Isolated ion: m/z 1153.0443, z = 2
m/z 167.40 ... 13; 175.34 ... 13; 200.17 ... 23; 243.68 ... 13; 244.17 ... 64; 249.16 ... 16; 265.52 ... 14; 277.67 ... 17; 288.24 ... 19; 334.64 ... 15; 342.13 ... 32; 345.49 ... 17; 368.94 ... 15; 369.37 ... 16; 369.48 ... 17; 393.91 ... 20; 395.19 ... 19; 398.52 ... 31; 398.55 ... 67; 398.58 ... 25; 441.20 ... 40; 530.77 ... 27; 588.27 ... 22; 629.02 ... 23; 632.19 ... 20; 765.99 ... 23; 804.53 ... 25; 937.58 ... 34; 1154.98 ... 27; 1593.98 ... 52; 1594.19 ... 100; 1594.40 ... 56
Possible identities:
1) [Gln->pyro-Glu]-QETVSEATDGIEAEFFNPIPK (prob. 0.60)
2) anything else (prob. 0.40)
Neutral mass: 2304.074 Da
Fragment annotation:
- y(2) +PK, 244.17
- b(3) +[Gln->pyro-Glu]-QET, 342.13
- b(4) +V, 441.20

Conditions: The material is from Schistosoma mansoni. Sample conditions: material: esophageal fragment of adult worm; time: adult, 45 days after mouse infection. Proteins were proteolysed with trypsin. The instrument used was Q Exactive HF.